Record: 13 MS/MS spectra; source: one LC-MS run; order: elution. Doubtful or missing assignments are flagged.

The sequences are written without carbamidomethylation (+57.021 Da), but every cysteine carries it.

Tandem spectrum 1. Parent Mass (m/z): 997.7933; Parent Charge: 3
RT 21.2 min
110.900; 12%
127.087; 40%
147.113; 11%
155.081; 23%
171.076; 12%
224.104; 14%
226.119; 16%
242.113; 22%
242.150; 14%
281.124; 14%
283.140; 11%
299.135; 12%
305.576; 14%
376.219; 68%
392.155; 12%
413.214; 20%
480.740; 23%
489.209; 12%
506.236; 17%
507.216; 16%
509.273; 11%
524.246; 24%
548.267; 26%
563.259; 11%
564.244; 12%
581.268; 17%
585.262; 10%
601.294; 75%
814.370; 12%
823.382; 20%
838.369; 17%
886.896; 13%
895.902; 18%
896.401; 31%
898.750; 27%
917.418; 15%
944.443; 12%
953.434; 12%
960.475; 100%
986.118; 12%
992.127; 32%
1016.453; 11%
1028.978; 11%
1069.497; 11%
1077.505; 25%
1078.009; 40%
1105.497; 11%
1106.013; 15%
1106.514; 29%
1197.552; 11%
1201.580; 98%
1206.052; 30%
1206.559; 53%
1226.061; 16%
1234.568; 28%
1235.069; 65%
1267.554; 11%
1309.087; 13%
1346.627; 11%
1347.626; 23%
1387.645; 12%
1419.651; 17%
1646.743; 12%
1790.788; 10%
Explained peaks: y1 (147.113), y4 (376.219), y6 (548.267), y10 (960.475), y10^2+ (480.740), y13 (1201.580), y13^2+ (601.294), y15 (1387.645), y18^2+ (823.382), y22^2+ (1028.978), y23^2+ (1077.505), y24^2+ (1106.013), y26^2+ (1206.052), y27^2+ (1234.568), b2 (155.081), b3 (242.113), b4 (299.135), b6 (524.246), b7 (581.268), b10 (838.369), b13 (1105.497), b15 (1346.627), b20 (1790.788), b20^2+ (895.902), b23^2+ (1016.453), y18-H2O^2+ (814.370), y26-NH3^2+ (1197.552), y27-NH3^2+ (1226.061), b3-H2O (224.104), b4-H2O (281.124), b6-H2O (506.236), b6-NH3 (507.216), b7-H2O (563.259), b7-NH3 (564.244), b11-H2O (917.418), b20-H2O^2+ (886.896), a2 (127.087), parent-NH3^3+ (992.127), int. GP[Oxidation] (171.076), int. PQ (226.119), int. P[Oxidation]K (242.150), int. GPQ (283.140), int. P[Oxidation]KGN (413.214), int. PP[Oxidation]GP[Oxidation]K (509.273), int. P[Oxidation]GNKGD (585.262), b20^2+ 13C (896.401), y23^2+ 13C (1078.009), y24^2+ 13C (1106.514), y26^2+ 13C (1206.559), y27^2+ 13C (1235.069)
Suggested sequence: GPSGPQGP[Oxidation]SGPP[Oxidation]GP[Oxidation]KGNSGEP[Oxidation]GAP[Oxidation]GNKGDTGAK (prob. 70%) / other (prob. 30%)

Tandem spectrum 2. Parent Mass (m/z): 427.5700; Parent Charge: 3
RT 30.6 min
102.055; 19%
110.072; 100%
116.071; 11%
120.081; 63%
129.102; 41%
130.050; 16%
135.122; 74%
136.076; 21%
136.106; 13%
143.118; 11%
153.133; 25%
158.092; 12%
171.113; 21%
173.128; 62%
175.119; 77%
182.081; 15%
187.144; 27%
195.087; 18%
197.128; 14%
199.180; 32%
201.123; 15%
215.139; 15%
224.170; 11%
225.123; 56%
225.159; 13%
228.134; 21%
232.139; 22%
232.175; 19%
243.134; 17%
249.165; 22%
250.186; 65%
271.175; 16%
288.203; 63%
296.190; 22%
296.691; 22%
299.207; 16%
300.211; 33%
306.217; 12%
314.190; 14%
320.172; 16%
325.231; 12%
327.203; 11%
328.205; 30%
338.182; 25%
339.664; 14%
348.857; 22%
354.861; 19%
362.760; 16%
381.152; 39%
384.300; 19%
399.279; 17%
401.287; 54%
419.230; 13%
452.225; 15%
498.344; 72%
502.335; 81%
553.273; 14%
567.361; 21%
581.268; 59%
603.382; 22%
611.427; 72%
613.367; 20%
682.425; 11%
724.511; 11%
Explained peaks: y1 (175.119), y2 (288.203), y3 (401.287), y4 (502.335), y5 (603.382), b2 (201.123), b3 (338.182), b5 (452.225), b6 (581.268), b7^2+ (339.664), y1-NH3 (158.092), y2-NH3 (271.175), y6-H2O (682.425), b3-H2O (320.172), a2 (173.128), a6 (553.273), int. HGGE (381.152), Imm-E (102.055), Imm-H (110.072)
Suggested sequence: SLHGGEPTTIIR (prob. 99%)
Error: -0.2 ppm
Species: Mus musculus
Order taken from the database: S1-L2

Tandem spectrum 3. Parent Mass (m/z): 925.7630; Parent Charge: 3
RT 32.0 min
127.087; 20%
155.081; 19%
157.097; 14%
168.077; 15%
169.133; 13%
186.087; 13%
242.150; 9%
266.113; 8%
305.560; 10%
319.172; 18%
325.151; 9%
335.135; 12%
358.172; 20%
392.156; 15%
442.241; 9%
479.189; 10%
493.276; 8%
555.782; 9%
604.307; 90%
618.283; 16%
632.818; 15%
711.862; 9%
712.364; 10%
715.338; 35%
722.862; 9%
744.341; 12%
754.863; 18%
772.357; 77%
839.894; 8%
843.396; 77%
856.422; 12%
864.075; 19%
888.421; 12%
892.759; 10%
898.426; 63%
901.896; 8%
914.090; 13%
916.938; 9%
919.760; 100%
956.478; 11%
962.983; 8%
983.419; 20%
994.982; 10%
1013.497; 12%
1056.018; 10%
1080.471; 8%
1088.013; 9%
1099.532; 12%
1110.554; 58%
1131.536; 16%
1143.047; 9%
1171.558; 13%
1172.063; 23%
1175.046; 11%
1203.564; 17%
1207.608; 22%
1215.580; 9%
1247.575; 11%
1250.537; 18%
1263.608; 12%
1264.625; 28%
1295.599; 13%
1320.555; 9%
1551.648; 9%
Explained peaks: y3 (319.172), y6 (618.283), y7 (715.338), y7^2+ (358.172), y8 (772.357), y9 (843.396), y10 (956.478), y11 (1013.497), y12 (1110.554), y12^2+ (555.782), y13 (1207.608), y13^2+ (604.307), y14 (1264.625), y14^2+ (632.818), y16^2+ (754.863), y18^2+ (839.894), y19^2+ (888.421), y20^2+ (916.938), y21^2+ (994.982), y23^2+ (1088.013), y24^2+ (1131.536), y25^2+ (1175.046), y26^2+ (1203.564), y28^2+ (1295.599), b2 (186.087), b2-H2O (168.077), b3-NH3 (266.113), b11-NH3 (983.419), b12-NH3 (1080.471), b14-NH3 (1250.537), b17-NH3 (1551.648), b20-NH3^2+ (901.896), parent-H2O^3+ (919.760), int. GP-CO (127.087), int. GP (155.081), int. GLA (242.150), int. GPP[Oxidation]G (325.151), int. PPGLAG (493.276)
Suggested sequence: QGPSGSSGERGPP[Oxidation]GP[Oxidation]MGPPGLAGPP[Oxidation]GESGR (prob. 50%) / QGPSGSSGERGPP[Oxidation]GPM[Oxidation]GPPGLAGPP[Oxidation]GESGR (prob. 25%) / other (prob. 25%)
The fragments leave the site open.

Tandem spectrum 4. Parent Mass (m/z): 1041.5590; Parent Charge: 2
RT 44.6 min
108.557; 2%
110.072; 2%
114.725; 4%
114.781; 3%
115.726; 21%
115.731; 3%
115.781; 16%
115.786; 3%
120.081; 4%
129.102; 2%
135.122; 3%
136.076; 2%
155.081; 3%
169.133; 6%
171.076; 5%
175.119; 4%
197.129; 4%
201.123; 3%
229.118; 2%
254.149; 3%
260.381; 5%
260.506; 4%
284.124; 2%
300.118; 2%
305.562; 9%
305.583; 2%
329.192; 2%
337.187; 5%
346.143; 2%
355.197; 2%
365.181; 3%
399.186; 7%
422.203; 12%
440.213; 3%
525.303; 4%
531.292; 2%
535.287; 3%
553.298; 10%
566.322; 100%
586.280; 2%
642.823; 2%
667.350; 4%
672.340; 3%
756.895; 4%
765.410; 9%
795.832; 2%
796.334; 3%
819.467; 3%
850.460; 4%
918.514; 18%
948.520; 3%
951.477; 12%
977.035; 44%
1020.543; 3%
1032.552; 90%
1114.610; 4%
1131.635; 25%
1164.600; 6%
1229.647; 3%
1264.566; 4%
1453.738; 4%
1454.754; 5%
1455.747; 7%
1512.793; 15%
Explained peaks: y1 (175.119), y3 (329.192), y10 (918.514), y12 (1131.635), y12^2+ (566.322), y16^2+ (765.410), y18^2+ (850.460), y20^2+ (948.520), y21^2+ (977.035), b3 (284.124), b5 (440.213), b6 (553.298), b10 (951.477), b12 (1164.600), y12-NH3 (1114.610), y13-NH3 (1229.647), y16-NH3 (1512.793), y16-NH3^2+ (756.895), b4-H2O (365.181), b5-H2O (422.203), b6-H2O (535.287), a6 (525.303), parent-H2O^2+ (1032.552), int. GP (155.081), int. PV-CO (169.133), int. P[Oxidation]G (171.076), int. PV (197.129), int. ID-CO (201.123), int. ID (229.118), int. GPV (254.149), int. P[Oxidation]GID (399.186)
Suggested sequence: EGPVGLP[Oxidation]GIDGRPGPIGPAGPR (prob. 40%) / other (prob. 60%)

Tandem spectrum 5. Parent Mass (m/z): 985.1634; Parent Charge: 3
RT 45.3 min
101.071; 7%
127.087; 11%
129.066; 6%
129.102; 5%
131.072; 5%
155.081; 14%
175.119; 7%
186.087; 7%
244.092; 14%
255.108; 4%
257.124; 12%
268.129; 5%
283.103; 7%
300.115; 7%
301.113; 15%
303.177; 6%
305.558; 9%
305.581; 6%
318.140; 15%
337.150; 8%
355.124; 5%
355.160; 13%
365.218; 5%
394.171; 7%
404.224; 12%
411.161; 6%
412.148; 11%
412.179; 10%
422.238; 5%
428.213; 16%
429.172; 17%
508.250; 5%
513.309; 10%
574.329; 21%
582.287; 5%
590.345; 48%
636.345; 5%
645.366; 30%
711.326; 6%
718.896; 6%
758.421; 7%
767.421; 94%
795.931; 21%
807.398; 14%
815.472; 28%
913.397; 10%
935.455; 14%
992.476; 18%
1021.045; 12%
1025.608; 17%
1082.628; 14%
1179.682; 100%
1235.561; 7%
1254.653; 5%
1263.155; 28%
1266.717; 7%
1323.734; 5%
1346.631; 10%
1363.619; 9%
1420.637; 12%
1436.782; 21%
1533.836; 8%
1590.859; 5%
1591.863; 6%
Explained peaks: y1 (175.119), y3 (303.177), y4 (404.224), y6 (574.329), y7 (645.366), y9 (815.472), y11 (1025.608), y11^2+ (513.309), y12 (1082.628), y13 (1179.682), y13^2+ (590.345), y14 (1266.717), y15 (1323.734), y16 (1436.782), y16^2+ (718.896), y17 (1533.836), y17^2+ (767.421), y18 (1590.859), y18^2+ (795.931), y23^2+ (1021.045), y28^2+ (1263.155), b3 (244.092), b4 (301.113), b5 (429.172), b10 (913.397), b14 (1235.561), b15 (1363.619), b16 (1420.637), y17-H2O^2+ (758.421), y28-NH3^2+ (1254.653), b4-H2O (283.103), b5-H2O (411.161), b5-NH3 (412.148), int. GP-CO (127.087), int. AG (129.066), int. GP (155.081), int. GQ (186.087), int. AGQ (257.124), int. GPP[Oxidation] (268.129), int. PP[Oxidation]GS (355.160), int. PGPL (365.218), int. P[Oxidation]GSPG (412.179), int. PGPLG (422.238), int. P[Oxidation]GEK (428.213), int. PPGAQG (508.250), int. P[Oxidation]GEKGP (582.287), Imm-Q (101.071), y18 13C (1591.863)
Suggested sequence: GDAGQP[Oxidation]GEKGPPGAQGPP[Oxidation]GSPGPLGIAGLTGAR (prob. 70%) / other (prob. 30%)

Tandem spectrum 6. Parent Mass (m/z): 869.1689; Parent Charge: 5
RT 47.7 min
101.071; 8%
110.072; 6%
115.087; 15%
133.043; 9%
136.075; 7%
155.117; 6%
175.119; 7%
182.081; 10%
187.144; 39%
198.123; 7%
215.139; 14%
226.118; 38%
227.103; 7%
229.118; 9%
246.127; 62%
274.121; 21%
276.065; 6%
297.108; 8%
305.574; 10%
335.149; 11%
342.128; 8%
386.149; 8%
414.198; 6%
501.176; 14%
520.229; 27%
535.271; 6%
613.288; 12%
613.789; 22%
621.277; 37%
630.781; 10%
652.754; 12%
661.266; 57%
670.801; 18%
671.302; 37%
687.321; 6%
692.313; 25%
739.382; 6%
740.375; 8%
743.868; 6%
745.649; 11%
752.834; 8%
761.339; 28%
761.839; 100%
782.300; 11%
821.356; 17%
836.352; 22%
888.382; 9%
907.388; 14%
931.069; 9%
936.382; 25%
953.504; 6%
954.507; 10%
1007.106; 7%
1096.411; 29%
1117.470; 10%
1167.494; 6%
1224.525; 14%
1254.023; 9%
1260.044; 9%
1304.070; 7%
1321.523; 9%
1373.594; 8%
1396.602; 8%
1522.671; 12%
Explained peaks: y1 (175.119), y2 (335.149), y4 (520.229), y5 (621.277), y6 (692.313), y7 (821.356), y8 (936.382), y9 (1096.411), y11 (1321.523), y11^2+ (661.266), b2 (274.121), b11^2+ (630.781), b12^2+ (687.321), b13^2+ (743.868), b21^2+ (1254.023), b21^3+ (836.352), b23^3+ (888.382), b24^3+ (907.388), b25^3+ (931.069), b27^3+ (1007.106), y11-NH3^2+ (652.754), a1 (133.043), a2 (246.127), int. PQ-CO (198.123), int. PQ (226.118), int. DL (229.118), int. CD (276.065), int. PQC (386.149), int. DPQC (501.176), Imm-Q (101.071), Imm-H (110.072)
Suggested sequence: CLPGHWGLSHDLLGCRPCDCDVGGALDPQCDEATGQCR via the M+2 peak (prob. 90%)
Species: Mus musculus
Order taken from the database: C1-L2, P3-D11, G14-D21, V22-G23, L26-D27, P28-Q29, G35-Q36

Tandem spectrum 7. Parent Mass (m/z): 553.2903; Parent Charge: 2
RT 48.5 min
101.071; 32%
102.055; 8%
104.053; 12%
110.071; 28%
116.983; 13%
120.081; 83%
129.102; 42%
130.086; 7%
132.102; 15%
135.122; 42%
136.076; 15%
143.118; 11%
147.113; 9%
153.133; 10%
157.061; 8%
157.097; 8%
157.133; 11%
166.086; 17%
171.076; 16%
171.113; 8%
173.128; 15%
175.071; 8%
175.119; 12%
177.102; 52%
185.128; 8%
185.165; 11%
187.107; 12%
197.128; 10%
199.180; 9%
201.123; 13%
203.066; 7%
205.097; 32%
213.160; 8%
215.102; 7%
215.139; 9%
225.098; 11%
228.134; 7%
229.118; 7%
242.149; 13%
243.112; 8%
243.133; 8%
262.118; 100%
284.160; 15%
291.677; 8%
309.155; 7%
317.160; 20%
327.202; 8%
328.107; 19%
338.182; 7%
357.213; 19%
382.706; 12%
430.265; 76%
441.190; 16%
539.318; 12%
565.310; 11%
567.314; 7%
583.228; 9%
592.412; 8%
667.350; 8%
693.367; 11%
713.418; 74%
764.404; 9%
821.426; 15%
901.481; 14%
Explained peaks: y1 (147.113), y4 (430.265), y7 (713.418), y7^2+ (357.213), y9 (901.481), b2 (205.097), b3 (262.118), y1-H2O (129.102), y1-NH3 (130.086), a2 (177.102), int. GL-CO (143.118), int. P[Oxidation]G (171.076), int. GL (171.113), int. P[Oxidation]GL (284.160), int. P[Oxidation]GLP[Oxidation]GL (567.314), Imm-M (104.053), Imm-F (120.081)
Suggested sequence: GFGMP[Oxidation]GLP[Oxidation]GLK (prob. 50%) / other (prob. 50%)

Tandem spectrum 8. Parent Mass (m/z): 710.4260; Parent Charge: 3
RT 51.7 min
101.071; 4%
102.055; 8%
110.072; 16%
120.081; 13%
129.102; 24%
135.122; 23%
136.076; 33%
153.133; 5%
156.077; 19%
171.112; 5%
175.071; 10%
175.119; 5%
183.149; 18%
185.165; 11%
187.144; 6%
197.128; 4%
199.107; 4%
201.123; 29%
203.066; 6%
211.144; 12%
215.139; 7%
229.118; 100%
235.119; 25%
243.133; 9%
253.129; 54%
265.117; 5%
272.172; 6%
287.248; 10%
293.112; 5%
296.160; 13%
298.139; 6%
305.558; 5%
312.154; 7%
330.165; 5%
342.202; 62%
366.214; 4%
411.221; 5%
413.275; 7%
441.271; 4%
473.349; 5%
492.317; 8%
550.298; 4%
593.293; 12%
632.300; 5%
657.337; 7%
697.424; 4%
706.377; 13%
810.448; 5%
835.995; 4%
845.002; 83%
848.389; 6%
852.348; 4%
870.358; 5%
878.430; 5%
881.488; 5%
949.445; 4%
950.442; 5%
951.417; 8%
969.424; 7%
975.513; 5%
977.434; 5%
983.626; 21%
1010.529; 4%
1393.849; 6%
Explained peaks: y1 (153.133), y2 (287.248), y4 (473.349), y9 (983.626), y9^2+ (492.317), y13 (1393.849), y13^2+ (697.424), y16^2+ (845.002), b2 (229.118), b3 (342.202), b4 (441.271), y1-H2O (135.122), y16-H2O^2+ (835.995), a2 (201.123), a4 (413.275), int. PT-CO (171.112), int. IP-CO (183.149), int. VP (197.128), int. PT (199.107), int. IP (211.144), int. EL-CO (215.139), int. EL (243.133), int. PPT (296.160), int. PAE (298.139), int. PAEI (411.221), int. PPTPAE (593.293), Imm-Q (101.071), Imm-E (102.055)
Suggested sequence: VELVPPTPAEIPTAIQSVK[Label:13C(6)]K[Label:13C(6)] (prob. 90%)
Error: +0.7 ppm
Species: Mus musculus
Order taken from the database: V1-E2, P5-T7, P8-I11, P12-Q16, S17-V18

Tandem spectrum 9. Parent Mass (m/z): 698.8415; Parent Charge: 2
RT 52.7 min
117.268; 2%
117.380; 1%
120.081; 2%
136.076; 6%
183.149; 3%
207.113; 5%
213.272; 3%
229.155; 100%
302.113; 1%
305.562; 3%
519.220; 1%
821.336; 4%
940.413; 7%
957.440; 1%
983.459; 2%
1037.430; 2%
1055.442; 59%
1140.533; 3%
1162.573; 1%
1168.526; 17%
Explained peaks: y2 (229.155), y10 (1162.573), b8 (940.413), b9 (1055.442), b10 (1168.526), b9-H2O (1037.430), b9-H2O^2+ (519.220), a2 (207.113), a10 (1140.533), Imm-F (120.081), Imm-Y (136.076)
Suggested sequence: AYTGREFDDLPL (prob. 85%) / other (prob. 15%)
Error: +1.0 ppm
Species: Mus musculus
Order taken from the database: A1-Y2, T3-D8, P11-L12

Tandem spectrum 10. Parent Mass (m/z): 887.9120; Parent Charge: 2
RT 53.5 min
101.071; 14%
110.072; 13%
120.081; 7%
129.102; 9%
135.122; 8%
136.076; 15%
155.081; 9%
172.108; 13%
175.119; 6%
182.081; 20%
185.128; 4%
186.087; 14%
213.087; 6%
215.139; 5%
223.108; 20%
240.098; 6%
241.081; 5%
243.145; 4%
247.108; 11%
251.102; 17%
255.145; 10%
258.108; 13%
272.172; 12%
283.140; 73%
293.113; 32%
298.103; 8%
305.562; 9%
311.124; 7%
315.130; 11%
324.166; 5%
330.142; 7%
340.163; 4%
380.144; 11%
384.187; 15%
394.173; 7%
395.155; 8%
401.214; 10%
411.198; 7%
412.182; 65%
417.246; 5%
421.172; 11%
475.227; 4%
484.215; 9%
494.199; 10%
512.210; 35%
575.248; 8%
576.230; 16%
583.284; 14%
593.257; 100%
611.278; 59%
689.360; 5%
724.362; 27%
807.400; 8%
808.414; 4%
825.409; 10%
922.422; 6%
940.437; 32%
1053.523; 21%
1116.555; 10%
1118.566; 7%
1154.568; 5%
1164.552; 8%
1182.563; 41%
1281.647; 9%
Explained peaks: y1 (182.081), y2 (311.124), y5 (593.257), y10 (1164.552), b5 (512.210), b6 (611.278), b7 (724.362), b8 (825.409), b9 (940.437), b10 (1053.523), b11 (1182.563), y2-H2O (293.113), y3-H2O (421.172), y5-H2O (575.248), y5-NH3 (576.230), b5-H2O (494.199), b8-H2O (807.400), b9-H2O (922.422), a5 (484.215), a6 (583.284), a11 (1154.568), int. PG (155.081), int. GQ (186.087), int. LT (215.139), int. QE-H2O (240.098), int. QE (258.108), int. PGQ (283.140), int. GQE (315.130), int. SHV (324.166), int. EPGQ (412.182), Imm-Q (101.071), Imm-H (110.072), Imm-Y (136.076)
Suggested sequence: DATSHVLTDLEPGQEY (prob. 99%)
Error: +2.1 ppm
Species: Mus musculus
Order taken from the database: D1-H5, P12-Q14

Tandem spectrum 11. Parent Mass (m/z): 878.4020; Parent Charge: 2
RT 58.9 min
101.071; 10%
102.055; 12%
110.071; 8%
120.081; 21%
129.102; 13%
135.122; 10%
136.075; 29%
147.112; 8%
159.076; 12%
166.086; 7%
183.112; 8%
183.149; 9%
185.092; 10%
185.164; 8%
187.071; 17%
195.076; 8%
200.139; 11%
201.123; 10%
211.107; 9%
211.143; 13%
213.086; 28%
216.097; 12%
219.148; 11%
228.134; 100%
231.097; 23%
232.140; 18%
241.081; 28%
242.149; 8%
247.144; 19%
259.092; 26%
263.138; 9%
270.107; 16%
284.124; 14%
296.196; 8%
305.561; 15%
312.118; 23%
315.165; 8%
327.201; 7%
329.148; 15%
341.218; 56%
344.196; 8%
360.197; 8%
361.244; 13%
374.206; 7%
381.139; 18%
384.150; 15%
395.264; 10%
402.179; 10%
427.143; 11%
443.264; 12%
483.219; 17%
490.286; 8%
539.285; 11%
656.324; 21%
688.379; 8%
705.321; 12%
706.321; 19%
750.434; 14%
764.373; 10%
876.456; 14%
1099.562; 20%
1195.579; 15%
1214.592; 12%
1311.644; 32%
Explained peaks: y1 (147.112), y3 (361.244), y4 (490.286), y6 (750.434), y9 (1099.562), y10 (1214.592), y11 (1311.644), y11^2+ (656.324), b2 (259.092), y1-H2O (129.102), y12-NH3^2+ (705.321), b2-H2O (241.081), b3-H2O (312.118), b4-H2O (427.143), a1 (102.055), a2 (231.097), int. PDG (270.107), int. ADP (284.124), Imm-F (120.081), Imm-Y (136.075)
Suggested sequence: EEADPDGYEFLETLK (prob. 99%)
Error: +0.4 ppm
Species: Mus musculus
Order taken from the database: A3-D4, G7-E9, F10-L11, T13-L14

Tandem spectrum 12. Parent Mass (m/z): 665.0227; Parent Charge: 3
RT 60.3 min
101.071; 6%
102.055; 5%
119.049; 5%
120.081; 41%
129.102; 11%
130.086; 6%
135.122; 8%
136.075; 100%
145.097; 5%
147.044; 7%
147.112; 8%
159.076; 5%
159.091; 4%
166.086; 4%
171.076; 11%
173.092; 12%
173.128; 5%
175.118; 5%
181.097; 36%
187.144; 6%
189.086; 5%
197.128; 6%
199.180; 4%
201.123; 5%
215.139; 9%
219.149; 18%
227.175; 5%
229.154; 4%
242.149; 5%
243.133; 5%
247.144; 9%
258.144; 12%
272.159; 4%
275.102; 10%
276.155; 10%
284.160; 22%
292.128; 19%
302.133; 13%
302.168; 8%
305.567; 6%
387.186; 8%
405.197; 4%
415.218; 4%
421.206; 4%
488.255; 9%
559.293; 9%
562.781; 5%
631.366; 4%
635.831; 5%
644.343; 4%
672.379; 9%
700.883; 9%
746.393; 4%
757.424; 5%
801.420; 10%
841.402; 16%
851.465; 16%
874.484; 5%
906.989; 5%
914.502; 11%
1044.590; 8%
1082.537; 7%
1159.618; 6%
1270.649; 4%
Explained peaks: y1 (147.112), y2 (276.155), y3 (405.197), y5 (631.366), y6 (746.393), y7 (874.484), y9 (1044.590), y10 (1159.618), y11^2+ (644.343), y12^2+ (700.883), y13^2+ (757.424), y15^2+ (851.465), b2 (292.128), y1-H2O (129.102), y1-NH3 (130.086), y2-H2O (258.144), y3-H2O (387.186), y11-NH3 (1270.649), y11-NH3^2+ (635.831), y16-NH3^2+ (906.989), b2-NH3 (275.102), int. STL-H2O (284.160), int. STL (302.168), Imm-Q (101.071), Imm-E (102.055), Imm-Y (136.075)
Suggested sequence: YQSTLLQDGLKDLLEEK (prob. 99%)
Error: +2.4 ppm
Species: Mus musculus
Order taken from the database: Y1-Q2, S3-T4, G9-L10

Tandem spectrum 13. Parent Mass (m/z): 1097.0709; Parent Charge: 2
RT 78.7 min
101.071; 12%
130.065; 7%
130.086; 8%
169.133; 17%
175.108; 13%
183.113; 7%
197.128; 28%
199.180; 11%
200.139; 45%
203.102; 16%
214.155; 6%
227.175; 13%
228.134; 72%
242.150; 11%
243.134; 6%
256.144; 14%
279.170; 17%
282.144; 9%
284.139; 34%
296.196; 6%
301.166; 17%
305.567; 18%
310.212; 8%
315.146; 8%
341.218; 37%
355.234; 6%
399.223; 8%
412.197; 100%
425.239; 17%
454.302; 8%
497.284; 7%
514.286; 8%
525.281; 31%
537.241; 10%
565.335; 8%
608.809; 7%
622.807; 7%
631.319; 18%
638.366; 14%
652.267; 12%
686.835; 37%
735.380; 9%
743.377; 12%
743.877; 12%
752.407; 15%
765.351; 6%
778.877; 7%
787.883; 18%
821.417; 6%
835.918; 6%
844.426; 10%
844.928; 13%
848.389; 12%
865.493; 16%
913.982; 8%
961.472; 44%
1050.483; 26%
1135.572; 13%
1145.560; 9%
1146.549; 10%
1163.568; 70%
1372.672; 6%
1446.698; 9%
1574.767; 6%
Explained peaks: y2 (279.170), b2 (203.102), b4 (399.223), b8 (821.417), b10 (1050.483), b11 (1163.568), b13 (1446.698), b14 (1574.767), b14^2+ (787.883), b15^2+ (844.426), b3-H2O (282.144), b11-H2O (1145.560), b11-NH3 (1146.549), b14-H2O^2+ (778.877), b15-NH3^2+ (835.918), a2 (175.108), a11 (1135.572), int. PVI (310.212), int. LLN (341.218), int. QLL (355.234), int. PWQ (412.197), int. PVID (425.239), int. LLNL (454.302), int. LPWQ (525.281), int. PWQLL (638.366), int. PWQLLN (752.407), Imm-Q (101.071), b15^2+ 13C (844.928)
Suggested sequence: TTPVIDGHNDLPWQLLNLF (prob. 99%)
Error: +0.3 ppm
Species: Mus musculus
Order taken from the database: P3-V4, I5-H8, N9-D10, P12-W13, L16-N17, L18-F19

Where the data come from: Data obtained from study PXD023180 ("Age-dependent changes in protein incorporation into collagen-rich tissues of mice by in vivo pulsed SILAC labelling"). The material is from Mus musculus. Experimental condition: treatment: pulsed SILAC heavy lysine diet. Peptides were generated by digestion with trypsin. Dissociation method: HCD.